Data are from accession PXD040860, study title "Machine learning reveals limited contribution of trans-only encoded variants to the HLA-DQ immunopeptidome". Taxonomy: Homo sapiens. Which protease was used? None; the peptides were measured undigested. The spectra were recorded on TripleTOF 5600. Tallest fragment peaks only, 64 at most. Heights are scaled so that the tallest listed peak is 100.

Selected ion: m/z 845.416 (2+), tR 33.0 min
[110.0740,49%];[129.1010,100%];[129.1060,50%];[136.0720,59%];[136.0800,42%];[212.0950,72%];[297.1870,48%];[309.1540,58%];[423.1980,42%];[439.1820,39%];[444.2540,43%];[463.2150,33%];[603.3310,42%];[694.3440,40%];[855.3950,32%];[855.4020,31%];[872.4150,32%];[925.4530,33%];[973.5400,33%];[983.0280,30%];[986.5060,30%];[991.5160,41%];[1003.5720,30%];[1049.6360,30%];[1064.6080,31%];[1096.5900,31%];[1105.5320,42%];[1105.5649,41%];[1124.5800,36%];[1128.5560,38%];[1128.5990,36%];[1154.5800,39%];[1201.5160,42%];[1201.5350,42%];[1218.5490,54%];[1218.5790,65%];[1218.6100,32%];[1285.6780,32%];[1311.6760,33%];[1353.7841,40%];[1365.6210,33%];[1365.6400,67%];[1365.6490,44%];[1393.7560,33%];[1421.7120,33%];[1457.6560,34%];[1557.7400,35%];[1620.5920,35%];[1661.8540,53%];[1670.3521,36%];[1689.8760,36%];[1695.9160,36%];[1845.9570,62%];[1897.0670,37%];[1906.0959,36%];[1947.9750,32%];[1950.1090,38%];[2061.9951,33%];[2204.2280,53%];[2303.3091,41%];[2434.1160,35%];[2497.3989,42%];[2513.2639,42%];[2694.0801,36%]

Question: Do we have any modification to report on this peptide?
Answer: No, none to report.

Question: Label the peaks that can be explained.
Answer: y6 at 855.3950, y9 +SYI at 1218.5790, y10 +F at 1365.6400, b3 +GPG at 212.0950, b9 at 991.5160, b10 +H at 1128.5990, b13 +WDQ at 1557.7400, y9-NH3 at 1201.5350, b9-H2O at 973.5400, imm H at 110.0740

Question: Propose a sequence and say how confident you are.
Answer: GPGLFSYIRHWDQN
P(correct): 98%
Next best: nothing close

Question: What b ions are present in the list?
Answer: b3, b9, b10 and b13.

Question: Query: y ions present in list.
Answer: y6, y9 and y10.

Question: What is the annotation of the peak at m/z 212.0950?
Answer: The signal at m/z 212.0950 corresponds to b3, namely the first 3 residues (GPG), charge 1+.